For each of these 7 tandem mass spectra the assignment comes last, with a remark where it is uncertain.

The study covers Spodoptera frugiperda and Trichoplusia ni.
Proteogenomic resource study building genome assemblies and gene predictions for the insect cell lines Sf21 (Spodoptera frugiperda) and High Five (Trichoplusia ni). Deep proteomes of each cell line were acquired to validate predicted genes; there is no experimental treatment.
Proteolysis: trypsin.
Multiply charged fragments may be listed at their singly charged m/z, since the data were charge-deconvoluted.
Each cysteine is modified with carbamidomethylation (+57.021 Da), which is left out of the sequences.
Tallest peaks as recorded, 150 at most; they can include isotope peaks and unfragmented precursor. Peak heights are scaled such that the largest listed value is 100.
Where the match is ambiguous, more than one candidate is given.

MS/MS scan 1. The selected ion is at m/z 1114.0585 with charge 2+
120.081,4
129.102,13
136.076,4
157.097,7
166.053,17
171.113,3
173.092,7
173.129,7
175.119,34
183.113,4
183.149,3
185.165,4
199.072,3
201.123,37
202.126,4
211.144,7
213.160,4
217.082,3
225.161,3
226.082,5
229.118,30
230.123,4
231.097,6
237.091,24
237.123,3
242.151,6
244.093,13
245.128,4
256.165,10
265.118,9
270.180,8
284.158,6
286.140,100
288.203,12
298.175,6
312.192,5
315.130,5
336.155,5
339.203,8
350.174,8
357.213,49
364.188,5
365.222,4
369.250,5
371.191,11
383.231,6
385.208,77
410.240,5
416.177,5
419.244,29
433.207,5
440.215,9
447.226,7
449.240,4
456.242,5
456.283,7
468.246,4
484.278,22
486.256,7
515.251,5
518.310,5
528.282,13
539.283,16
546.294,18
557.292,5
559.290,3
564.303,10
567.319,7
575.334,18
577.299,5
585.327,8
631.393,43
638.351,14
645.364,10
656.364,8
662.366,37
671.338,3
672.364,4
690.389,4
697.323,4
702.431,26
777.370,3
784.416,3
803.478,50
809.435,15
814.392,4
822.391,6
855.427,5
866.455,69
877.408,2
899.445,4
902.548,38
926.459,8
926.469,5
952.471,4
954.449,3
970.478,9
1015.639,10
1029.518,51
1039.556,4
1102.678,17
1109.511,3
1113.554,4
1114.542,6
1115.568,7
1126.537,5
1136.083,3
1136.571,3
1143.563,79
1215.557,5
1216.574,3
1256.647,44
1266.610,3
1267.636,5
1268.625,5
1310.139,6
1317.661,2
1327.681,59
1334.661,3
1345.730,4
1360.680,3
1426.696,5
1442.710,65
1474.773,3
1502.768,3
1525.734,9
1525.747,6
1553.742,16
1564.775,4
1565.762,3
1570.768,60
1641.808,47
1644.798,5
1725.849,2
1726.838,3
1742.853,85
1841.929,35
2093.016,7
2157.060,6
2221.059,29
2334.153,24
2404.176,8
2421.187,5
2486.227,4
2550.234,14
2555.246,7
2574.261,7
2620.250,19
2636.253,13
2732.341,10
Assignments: 175.119 y1, 288.203 y2, 419.244 y3, 518.310 y4, 575.334 y5, 662.366 y6, 809.435 y7, 866.455 y8, 1029.518 y9, 1143.563 y10, 1256.647 y11, 1327.681 y12, 1442.710 y13, 1570.768 y14, 1641.808 y15, 1742.853 y16, 1841.929 y17, 229.118 b2, 286.140 b3, 385.208 b4, 484.278 b5, 585.327 b6, 656.364 b7, 784.416 b8, 899.445 b9, 970.478 b10, 1360.680 b13, 1564.775 b15, 1126.537 y10-NH3, 1553.742 y14-NH3, 777.370 y14-NH3(2+), 567.319 b6-H2O, 638.351 b7-H2O, 952.471 b10-H2O, 201.123 a2, 357.213 a4, 456.283 a5, 129.102 GV-CO internal, 157.097 GV internal, 171.113 IG internal, 173.092 TA internal, 244.093 QD internal, 256.165 GVV internal, 270.180 IGV internal, 315.130 AQD internal, 369.250 IGVV internal, 416.177 TAQD internal, 120.081 imm(F), 136.076 imm(Y), 202.126 a2 13C, 230.123 b2 13C
Best hit: DIGVVTAQDALNYGFSGVMLR selected as M+1
Confidence: 90%
Modifications: none | Intensity explained: 61%

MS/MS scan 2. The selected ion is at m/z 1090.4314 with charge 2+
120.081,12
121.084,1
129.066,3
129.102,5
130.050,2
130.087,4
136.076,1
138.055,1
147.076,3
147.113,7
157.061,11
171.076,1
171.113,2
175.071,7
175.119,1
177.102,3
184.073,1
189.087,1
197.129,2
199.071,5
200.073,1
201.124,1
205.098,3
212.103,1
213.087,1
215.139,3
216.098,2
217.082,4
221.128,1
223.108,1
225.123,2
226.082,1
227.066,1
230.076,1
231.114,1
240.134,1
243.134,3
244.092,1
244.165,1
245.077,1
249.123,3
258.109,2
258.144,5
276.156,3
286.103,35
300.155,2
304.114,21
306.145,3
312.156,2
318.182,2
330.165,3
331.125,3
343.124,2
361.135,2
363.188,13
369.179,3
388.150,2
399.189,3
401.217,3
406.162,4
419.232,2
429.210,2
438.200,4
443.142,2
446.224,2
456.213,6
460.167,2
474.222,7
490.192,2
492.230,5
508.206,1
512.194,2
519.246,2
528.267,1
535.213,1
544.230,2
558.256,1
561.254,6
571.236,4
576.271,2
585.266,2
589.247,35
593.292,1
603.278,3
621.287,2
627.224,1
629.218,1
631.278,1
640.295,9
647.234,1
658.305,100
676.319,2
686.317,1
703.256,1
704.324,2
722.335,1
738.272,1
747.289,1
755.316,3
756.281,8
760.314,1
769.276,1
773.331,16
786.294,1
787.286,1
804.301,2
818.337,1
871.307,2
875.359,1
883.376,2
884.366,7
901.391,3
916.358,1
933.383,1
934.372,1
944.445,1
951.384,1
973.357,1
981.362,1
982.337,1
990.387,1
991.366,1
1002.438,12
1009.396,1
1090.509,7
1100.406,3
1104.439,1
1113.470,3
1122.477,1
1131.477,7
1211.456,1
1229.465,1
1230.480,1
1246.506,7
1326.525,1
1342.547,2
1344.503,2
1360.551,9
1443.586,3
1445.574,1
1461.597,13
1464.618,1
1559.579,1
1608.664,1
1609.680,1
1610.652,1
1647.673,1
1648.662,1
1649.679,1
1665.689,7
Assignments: 147.113 y1, 276.156 y2, 363.188 y3, 492.230 y4, 756.281 y6, 871.307 y7, 1100.406 y9, 1229.465 y10, 1559.579 y13, 175.071 b2, 304.114 b3, 474.222 b5, 621.287 b6, 722.335 b7, 129.102 y1-H2O, 130.087 y1-NH3, 258.144 y2-H2O, 561.254 y5-H3PO4, 658.305 y6-H3PO4, 738.272 y6-H2O, 773.331 y7-H3PO4, 901.391 y8-H3PO4, 981.362 y8-H2O, 982.337 y8-NH3, 1002.438 y9-H3PO4, 1131.477 y10-H3PO4, 1211.456 y10-H2O, 1246.506 y11-H3PO4, 1360.551 y12-H3PO4, 1461.597 y13-H3PO4, 1608.664 y14-H3PO4, 1665.689 y15-H3PO4, 157.061 b2-H2O, 286.103 b3-H2O, 399.189 b4-H2O, 456.213 b5-H2O, 603.278 b6-H2O, 704.324 b7-H2O, 934.372 b9-NH3, 147.076 a2, 446.224 a5, 593.292 a6, 171.113 LG internal, 177.102 GF-CO internal, 189.087 SE-CO internal, 199.071 SE-H2O internal, 205.098 GF internal, 213.087 DP internal, 215.139 EL-CO internal, 216.098 TN internal, 217.082 SE internal, 221.128 FT-CO internal, 225.123 EL-H2O internal, 227.066 DE-H2O internal, 230.076 ND internal, 231.114 FT-H2O internal, 243.134 EL internal, 244.092 QD internal, 245.077 DE internal, 249.123 FT internal, 300.155 ELG internal, 306.145 GFT internal, 312.156 SEL-H2O internal, 318.182 LGF internal, 330.165 SEL internal, 331.125 TND internal, 419.232 LGFT internal, 460.167 TNDE internal, 120.081 imm(F), 121.084 imm(F) 13C, 200.073 SE-H2O internal 13C, 1609.680 y14-H3PO4 13C
Best hit: SSELGFTNDETQDPS(+79.97)ESEK
Confidence: 99%
Modifications: phosphorylation on S15 | Intensity explained: 73%

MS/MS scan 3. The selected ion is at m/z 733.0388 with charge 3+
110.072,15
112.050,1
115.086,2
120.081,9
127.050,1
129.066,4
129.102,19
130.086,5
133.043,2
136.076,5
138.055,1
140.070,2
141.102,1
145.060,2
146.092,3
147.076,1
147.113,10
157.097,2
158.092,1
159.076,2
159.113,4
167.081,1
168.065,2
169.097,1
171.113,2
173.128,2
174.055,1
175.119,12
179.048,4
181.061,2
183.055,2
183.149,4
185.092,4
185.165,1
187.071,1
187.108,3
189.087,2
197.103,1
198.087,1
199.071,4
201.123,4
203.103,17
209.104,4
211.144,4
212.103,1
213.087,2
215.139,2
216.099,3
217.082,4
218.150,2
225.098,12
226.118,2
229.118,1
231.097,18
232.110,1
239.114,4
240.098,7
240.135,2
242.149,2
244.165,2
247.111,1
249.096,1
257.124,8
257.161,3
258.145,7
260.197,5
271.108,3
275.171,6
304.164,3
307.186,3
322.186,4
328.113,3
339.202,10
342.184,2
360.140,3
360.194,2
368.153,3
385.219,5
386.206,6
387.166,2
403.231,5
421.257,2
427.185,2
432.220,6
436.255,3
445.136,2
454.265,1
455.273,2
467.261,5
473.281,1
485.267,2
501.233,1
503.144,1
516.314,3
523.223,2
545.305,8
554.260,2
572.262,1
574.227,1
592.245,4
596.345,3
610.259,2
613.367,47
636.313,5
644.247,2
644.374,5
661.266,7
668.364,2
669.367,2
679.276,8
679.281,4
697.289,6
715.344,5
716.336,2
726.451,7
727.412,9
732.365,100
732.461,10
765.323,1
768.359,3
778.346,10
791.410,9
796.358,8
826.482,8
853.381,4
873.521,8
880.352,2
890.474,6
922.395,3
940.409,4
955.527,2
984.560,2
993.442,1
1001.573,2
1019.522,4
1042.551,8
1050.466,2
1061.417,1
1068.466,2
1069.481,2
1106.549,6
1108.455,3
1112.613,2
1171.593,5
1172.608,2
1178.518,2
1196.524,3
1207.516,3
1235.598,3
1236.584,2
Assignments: 147.113 y1, 275.171 y2, 403.231 y3, 516.314 y4, 613.367 y5, 307.186 y5(2+), 726.451 y6, 873.521 y7, 1001.573 y8, 225.098 b2, 523.223 b5, 610.259 b6, 697.289 b7, 796.358 b8, 853.381 b9, 940.409 b10, 1068.466 b11, 1196.524 b12, 129.102 y1-H2O, 130.086 y1-NH3, 257.161 y2-H2O, 258.145 y2-NH3, 385.219 y3-H2O, 386.206 y3-NH3, 596.345 y5-NH3, 984.560 y8-NH3, 1112.613 y9-NH3, 592.245 b6-H2O, 679.281 b7-H2O, 778.346 b8-H2O, 922.395 b10-H2O, 1050.466 b11-H2O, 1178.518 b12-H2O, 197.103 a2, 768.359 a8, 339.202 PLQ internal, 467.261 PLQQ internal, 110.072 imm(H), 120.081 imm(F)
Best hit: HSPSNSSVGSQQQFLPLQQK
Confidence: 99%
Modifications: none | Intensity explained: 35% | Termini: one end was not made by the enzyme

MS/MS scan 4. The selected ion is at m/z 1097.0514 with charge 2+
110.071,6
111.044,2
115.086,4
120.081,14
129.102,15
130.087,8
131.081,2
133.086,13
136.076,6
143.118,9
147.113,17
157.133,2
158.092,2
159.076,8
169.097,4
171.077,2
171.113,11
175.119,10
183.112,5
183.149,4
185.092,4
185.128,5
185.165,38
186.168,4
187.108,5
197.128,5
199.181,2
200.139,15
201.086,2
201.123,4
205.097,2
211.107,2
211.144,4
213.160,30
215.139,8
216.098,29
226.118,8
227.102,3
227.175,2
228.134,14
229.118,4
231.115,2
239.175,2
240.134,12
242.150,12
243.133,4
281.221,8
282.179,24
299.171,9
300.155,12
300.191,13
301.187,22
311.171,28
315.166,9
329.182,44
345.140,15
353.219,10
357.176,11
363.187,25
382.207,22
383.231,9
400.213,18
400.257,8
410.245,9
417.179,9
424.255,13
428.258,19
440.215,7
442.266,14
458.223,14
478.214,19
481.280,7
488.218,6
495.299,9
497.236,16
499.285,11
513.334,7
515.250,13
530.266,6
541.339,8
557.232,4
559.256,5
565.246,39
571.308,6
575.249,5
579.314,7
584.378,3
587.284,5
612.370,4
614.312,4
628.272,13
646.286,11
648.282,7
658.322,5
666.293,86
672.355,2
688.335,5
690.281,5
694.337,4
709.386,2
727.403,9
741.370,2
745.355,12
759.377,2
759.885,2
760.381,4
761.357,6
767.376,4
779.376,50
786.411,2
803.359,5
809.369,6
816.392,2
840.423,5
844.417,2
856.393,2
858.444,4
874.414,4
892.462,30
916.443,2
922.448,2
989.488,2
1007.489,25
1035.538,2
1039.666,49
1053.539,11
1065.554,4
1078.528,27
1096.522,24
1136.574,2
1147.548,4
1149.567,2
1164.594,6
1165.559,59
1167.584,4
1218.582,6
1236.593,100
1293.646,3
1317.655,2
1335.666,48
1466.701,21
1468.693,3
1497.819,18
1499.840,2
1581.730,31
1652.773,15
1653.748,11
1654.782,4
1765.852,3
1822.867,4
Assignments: 147.113 y1, 363.187 y3, 478.214 y4, 565.246 y5, 666.293 y6, 779.376 y7, 892.462 y8, 1007.489 y9, 1078.528 y10, 1165.559 y11, 1236.593 y12, 1335.666 y13, 1466.701 y14, 1581.730 y15, 1652.773 y16, 1765.852 y17, 1822.867 y18, 213.160 b2, 300.191 b3, 541.339 b6, 612.370 b7, 727.403 b8, 858.444 b9, 129.102 y1-H2O, 130.087 y1-NH3, 648.282 y6-H2O, 1147.548 y11-H2O, 1218.582 y12-H2O, 1317.655 y13-H2O, 282.179 b3-H2O, 353.219 b4-H2O, 709.386 b8-H2O, 840.423 b9-H2O, 185.165 a2, 584.378 a7, 131.081 SA-CO internal, 143.118 GL-CO internal, 157.133 LA-CO internal, 159.076 SA internal, 169.097 VS-H2O internal, 171.113 GL internal, 185.128 LA internal, 187.108 VS internal, 197.128 IT-H2O internal, 199.181 II-CO internal, 201.123 DI-CO internal, 215.139 IT internal, 216.098 SAG internal, 227.175 II internal, 229.118 DI internal, 231.115 MV internal, 242.150 AGL internal, 300.155 LAD internal, 315.166 VSAG internal, 329.182 SAGL internal, 345.140 ASAD internal, 357.176 GLAD internal, 417.179 ADMV internal, 186.168 a2 13C
Best hit: IVSAGLADMVASADIITSDSEK
Confidence: 99%
Modifications: none | Intensity explained: 59% | Termini: one end was not made by the enzyme

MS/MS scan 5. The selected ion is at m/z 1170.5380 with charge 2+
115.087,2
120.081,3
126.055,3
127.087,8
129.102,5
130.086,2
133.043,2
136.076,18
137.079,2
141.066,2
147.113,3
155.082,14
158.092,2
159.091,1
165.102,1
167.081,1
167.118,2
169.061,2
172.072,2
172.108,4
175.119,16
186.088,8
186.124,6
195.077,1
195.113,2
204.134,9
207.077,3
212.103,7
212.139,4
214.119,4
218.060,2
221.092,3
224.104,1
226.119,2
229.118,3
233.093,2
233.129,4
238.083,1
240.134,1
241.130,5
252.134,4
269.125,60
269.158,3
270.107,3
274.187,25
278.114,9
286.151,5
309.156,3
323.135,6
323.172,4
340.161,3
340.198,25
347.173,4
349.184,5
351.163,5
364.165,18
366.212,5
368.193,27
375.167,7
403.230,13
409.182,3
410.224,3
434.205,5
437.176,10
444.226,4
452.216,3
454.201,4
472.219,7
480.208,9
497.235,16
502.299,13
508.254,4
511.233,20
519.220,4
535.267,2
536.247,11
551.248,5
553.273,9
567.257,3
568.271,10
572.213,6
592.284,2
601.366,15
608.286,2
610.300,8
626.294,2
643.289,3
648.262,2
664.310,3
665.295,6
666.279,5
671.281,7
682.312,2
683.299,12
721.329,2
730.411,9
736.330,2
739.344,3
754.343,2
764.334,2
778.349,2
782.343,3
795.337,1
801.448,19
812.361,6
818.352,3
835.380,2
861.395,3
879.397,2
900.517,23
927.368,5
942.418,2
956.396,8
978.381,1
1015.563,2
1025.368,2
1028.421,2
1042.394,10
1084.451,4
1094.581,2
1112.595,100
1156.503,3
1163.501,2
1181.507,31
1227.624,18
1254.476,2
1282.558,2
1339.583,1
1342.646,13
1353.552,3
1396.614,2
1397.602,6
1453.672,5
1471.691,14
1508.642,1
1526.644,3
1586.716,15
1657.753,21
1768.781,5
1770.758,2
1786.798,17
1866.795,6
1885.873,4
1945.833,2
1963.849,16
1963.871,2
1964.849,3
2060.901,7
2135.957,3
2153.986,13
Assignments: 175.119 y1, 274.187 y2, 403.230 y3, 502.299 y4, 601.366 y5, 730.411 y6, 801.448 y7, 900.517 y8, 1112.595 y10, 1227.624 y11, 1342.646 y12, 1471.691 y13, 1586.716 y14, 1657.753 y15, 1786.798 y16, 1885.873 y17, 2153.986 y20, 186.088 b2, 340.161 b4, 454.201 b5, 553.273 b6, 682.312 b7, 1094.581 y10-H2O, 1453.672 y13-H2O, 1768.781 y16-H2O, 2135.957 y20-H2O, 169.061 b2-NH3, 323.135 b4-NH3, 437.176 b5-NH3, 535.267 b6-H2O, 536.247 b6-NH3, 664.310 b7-H2O, 665.295 b7-NH3, 736.330 b8-NH3, 158.092 a2, 127.087 PG-CO internal, 155.082 PG internal, 172.072 GN internal, 186.124 NV-CO internal, 212.103 NP internal, 214.119 NV internal, 229.118 VE internal, 269.125 NPG internal, 368.193 PGNV internal, 497.235 PGNVE internal, 568.271 PGNVEA internal
Best hit: ANPGNVEADEDDPDVAEVVEVR selected as M+1
Confidence: 99%
Modifications: none | Intensity explained: 56% | Protein: DNA helicase (LOC118267387, A0A9R0D1R2)

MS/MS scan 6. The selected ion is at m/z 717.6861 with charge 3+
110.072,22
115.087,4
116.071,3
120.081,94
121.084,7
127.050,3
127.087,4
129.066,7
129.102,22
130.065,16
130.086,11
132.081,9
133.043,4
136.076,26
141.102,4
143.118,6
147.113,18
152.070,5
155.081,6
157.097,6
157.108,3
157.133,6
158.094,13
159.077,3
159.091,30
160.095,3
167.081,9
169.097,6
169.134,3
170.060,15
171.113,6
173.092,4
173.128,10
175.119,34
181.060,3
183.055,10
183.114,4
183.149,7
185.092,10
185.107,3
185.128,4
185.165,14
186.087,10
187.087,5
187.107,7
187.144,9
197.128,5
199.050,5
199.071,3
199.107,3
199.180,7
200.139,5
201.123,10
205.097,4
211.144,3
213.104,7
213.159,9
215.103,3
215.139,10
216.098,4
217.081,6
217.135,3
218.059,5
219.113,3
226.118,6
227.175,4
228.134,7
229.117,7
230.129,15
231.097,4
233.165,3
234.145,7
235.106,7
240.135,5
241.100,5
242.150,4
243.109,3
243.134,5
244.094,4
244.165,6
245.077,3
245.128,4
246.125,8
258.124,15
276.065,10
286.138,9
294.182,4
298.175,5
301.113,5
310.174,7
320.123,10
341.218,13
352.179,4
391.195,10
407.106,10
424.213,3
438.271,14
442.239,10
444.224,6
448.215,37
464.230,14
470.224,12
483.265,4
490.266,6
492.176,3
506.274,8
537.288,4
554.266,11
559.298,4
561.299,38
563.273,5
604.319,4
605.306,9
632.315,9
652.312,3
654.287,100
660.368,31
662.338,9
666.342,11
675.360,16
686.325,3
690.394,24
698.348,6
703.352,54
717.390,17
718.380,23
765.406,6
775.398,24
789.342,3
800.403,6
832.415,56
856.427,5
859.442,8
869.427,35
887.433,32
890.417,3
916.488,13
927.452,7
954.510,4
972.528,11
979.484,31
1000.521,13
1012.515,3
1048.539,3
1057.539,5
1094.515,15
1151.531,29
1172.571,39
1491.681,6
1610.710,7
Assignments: 175.119 y1, 391.195 y3, 448.215 y4, 561.299 y5, 660.368 y6, 775.398 y7, 832.415 y8, 979.484 y9, 1094.515 y10, 1151.531 y11, 632.315 b5, 703.352 b6, 352.179 b6(2+), 800.403 b7, 887.433 b8, 444.224 b8(2+), 1000.521 b9, 1057.539 b10, 1172.571 b11, 1491.681 b14, 157.108 y1-H2O, 158.094 y1-NH3, 216.098 y4-NH3(2+), 686.325 b6-NH3, 869.427 b8-H2O, 604.319 a5, 675.360 a6, 859.442 a8, 972.528 a9, 141.102 AP-CO internal, 143.118 LG-CO internal, 157.097 P(+15.99)A-CO internal, 169.097 AP internal, 171.113 LG internal, 173.128 SL-CO internal, 183.114 SL-H2O internal, 185.092 P(+15.99)A internal, 185.165 VL-CO internal, 187.107 DV-CO internal, 199.071 SE-H2O internal, 201.123 SL internal, 205.097 FG internal, 213.159 VL internal, 215.103 DV internal, 217.081 SE internal, 240.135 AAP internal, 286.138 LGD internal, 298.175 PSL internal, 320.123 GDF internal, 470.224 PSLGD internal, 120.081 imm(F), 136.076 imm(Y), 121.084 imm(F) 13C
Best hit: YQRP(+15.99)AAPSLGDFGDVLGSER
Confidence: 50%

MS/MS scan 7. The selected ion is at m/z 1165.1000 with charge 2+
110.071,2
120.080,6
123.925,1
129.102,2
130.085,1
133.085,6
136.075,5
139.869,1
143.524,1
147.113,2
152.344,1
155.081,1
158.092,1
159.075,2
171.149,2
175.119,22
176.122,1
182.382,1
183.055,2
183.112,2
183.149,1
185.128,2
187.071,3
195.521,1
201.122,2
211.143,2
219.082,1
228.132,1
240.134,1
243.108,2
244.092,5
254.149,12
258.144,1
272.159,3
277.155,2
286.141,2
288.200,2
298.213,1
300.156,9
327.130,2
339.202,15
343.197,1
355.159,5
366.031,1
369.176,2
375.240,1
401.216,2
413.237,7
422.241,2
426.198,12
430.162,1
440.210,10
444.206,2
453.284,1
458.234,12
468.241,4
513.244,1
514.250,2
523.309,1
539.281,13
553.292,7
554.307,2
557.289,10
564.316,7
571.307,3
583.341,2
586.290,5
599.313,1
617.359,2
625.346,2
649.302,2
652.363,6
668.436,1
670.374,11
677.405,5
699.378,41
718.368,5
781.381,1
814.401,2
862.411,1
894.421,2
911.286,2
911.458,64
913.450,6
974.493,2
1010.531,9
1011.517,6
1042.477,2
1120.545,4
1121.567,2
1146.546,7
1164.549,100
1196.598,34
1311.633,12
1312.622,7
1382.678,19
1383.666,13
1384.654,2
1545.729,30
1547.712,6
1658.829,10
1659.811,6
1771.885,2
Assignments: 175.119 y1, 401.216 y3, 458.234 y4, 586.290 y5, 699.378 y6, 814.401 y7, 911.458 y8, 1010.531 y9, 1196.598 y10, 1311.633 y11, 1382.678 y12, 1545.729 y13, 1658.829 y14, 1771.885 y15, 201.122 b2, 272.159 b3, 557.289 b6, 670.374 b7, 158.092 y1-NH3, 894.421 y8-NH3, 913.450 y16-NH3(2+), 183.112 b2-H2O, 254.149 b3-H2O, 468.241 b5-H2O, 539.281 b6-H2O, 652.363 b7-H2O, 155.081 GP internal, 159.075 SA internal, 185.128 AL internal, 187.071 DA internal, 240.134 SAV-H2O internal, 258.144 SAV internal, 277.155 LY internal, 286.141 AVD internal, 298.213 ALL internal, 300.156 DAL internal, 413.237 DALL internal, 136.075 imm(Y), 176.122 y1 13C
Best hit: LSAVDALLYADWVPDLQGPER selected as M+1
Confidence: 99%
Modifications: none | Intensity explained: 55%